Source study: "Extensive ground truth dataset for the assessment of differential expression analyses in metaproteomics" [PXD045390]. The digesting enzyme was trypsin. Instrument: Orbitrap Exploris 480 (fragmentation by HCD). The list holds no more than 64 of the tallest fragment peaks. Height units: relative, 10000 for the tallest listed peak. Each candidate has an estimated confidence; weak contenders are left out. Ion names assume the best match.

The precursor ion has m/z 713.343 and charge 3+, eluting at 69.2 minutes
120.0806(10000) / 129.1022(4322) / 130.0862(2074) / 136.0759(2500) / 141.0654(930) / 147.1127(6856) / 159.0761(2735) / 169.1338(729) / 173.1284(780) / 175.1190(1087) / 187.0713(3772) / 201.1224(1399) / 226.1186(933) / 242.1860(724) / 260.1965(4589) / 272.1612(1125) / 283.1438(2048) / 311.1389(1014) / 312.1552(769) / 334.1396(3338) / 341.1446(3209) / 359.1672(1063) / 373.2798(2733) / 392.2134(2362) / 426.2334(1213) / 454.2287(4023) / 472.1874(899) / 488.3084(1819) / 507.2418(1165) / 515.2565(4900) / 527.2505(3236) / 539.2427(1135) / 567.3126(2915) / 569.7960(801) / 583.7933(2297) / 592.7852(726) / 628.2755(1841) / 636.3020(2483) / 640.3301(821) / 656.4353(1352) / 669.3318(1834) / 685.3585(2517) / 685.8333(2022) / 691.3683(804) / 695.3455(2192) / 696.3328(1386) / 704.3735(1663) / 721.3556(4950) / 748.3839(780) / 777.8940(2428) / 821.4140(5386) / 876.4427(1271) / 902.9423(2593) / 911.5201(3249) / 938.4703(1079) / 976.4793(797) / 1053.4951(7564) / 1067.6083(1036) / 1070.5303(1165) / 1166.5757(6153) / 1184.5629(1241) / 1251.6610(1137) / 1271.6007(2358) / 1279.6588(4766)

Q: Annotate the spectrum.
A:
ion	m/z
y1	147.1127
y4	392.2134
y5	507.2418
y7	748.3839
y8	876.4427
y10	1070.5303
y11	1184.5629
y11(2+)	592.7852
y12	1271.6007
y12(2+)	636.3020
y13(2+)	685.8333
y14(2+)	721.3556
y15(2+)	777.8940
y16(2+)	821.4140
y17(2+)	902.9423
y18(2+)	976.4793
b2	187.0713
b3	334.1396
y1-18	129.1022
y1-17	130.0862
y10-17	1053.4951
y10-17(2+)	527.2505
a2	159.0761
int. SI-28	173.1284
int. SI	201.1224
int. SIA	272.1612
int. FY-28	283.1438
int. FY	311.1389
imm(F)	120.0806
imm(Y)	136.0759

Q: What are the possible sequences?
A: GEFYSIAVSNGHQQIDSGTK
Assignment confidence: 0.99
Next best: none
Looks chimeric with: SRDGVPTPQDIIK [z=2] - y2 260.1965, b3 359.1672, y3 373.2798, y4 488.3084, b5 515.2565, y8 911.5201, b9 938.4703, y10 1067.6083, b11 1166.5757, b12 1279.6588